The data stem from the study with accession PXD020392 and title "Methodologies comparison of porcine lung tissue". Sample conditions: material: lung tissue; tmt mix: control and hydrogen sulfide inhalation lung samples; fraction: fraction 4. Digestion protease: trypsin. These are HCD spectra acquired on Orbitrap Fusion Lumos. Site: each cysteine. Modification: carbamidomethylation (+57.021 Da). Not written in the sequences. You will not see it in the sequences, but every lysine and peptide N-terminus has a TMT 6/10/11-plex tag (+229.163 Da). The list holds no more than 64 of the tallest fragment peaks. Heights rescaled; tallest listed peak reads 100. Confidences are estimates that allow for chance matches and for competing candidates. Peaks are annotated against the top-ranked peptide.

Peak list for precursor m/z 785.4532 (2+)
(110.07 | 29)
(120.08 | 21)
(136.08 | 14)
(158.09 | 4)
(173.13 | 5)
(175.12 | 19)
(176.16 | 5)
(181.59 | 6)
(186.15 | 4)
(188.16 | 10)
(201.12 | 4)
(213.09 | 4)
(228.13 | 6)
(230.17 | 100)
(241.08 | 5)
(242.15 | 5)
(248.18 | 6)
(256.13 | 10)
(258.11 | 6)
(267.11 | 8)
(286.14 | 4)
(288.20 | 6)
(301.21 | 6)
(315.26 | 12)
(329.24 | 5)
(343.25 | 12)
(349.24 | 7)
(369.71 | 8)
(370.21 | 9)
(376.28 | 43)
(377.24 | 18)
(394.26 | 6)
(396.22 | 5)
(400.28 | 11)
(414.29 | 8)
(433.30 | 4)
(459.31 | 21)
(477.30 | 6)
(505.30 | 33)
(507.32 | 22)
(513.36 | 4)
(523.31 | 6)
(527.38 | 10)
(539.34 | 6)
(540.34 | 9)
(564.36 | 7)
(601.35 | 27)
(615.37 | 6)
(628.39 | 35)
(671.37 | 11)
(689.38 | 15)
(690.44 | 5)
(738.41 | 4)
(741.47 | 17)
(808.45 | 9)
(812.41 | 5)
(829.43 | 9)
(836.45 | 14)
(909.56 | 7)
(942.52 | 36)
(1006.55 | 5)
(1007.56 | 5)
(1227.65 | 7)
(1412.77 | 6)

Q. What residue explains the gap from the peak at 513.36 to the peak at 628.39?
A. The observed gap, 115.03, agrees with the residue mass of aspartate (D), 115.03.

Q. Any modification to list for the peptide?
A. Modifications to report: none.

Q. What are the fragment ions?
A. 175.12 -> y1 +R; 829.43 -> y7; 942.52 -> y8 +L; 1227.65 -> y11 +GLD; 343.25 -> b1 +I; 400.28 -> b2 +G; 513.36 -> b3 +L; 628.39 -> b4 +D; 741.47 -> b5 +L; 909.56 -> b7 +PA; 158.09 -> y1-NH3; 812.41 -> y7-NH3; 315.26 -> a1; 286.14 -> int. GLD; 396.22 -> int. PALN; 230.17 -> tag ion

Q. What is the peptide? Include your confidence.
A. IGLDLPALNMQR (confidence 0.99)